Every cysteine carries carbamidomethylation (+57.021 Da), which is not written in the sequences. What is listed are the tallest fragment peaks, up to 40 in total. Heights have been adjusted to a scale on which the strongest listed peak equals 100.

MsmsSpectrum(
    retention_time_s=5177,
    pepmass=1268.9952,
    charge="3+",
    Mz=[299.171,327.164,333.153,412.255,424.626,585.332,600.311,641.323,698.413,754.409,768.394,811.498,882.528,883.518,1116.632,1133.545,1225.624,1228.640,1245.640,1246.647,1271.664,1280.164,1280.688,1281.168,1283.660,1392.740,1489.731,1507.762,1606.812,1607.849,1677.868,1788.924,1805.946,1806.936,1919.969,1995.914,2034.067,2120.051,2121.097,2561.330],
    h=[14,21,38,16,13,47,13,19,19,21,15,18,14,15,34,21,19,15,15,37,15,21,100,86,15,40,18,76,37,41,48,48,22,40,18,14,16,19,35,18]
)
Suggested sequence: LAFGQTVSVDDIPTAGISNIQAVDFEYAALLHSTIK 90%
PTMs: none | Precursor error: +0.4 ppm | Bond coverage: 11 of 35 | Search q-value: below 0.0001 | Protein's organism: Phaeodactylum tricornutum | Observed mass: 3803.964 Da
Identified fragments:
299.171	int. QAV
327.164	int. PTAG
333.153	int. FGQ
412.255	int. IQAV
585.332	y5
600.311	b6-H2O
698.413	y6
811.498	y7
882.528	y8
1116.632	y10
1133.545	b11
1228.640	y11-NH3
1271.664	y24-NH3^2
1280.164	y24^2
1392.740	y12
1507.762	y13
1677.868	y15
1805.946	y16
1806.936	y16 isotope

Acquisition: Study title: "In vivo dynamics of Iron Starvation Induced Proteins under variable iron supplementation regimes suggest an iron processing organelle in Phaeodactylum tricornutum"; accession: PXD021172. The biological source of the sample is Phaeodactylum tricornutum. Cells grown in Mf medium, then 3 days iron-deficient ± 1 µM Ga(III)-DFCH; sonication with digitonin, acetone precipitation, trypsin digestion, ZipTip desalting; nanoLC C18 50 cm, 2 h gradient, Q Exactive Plus, HCD Top20 DDA. Sample details: material: cells. enzyme=trypsin. Recorded on Q Exactive Plus.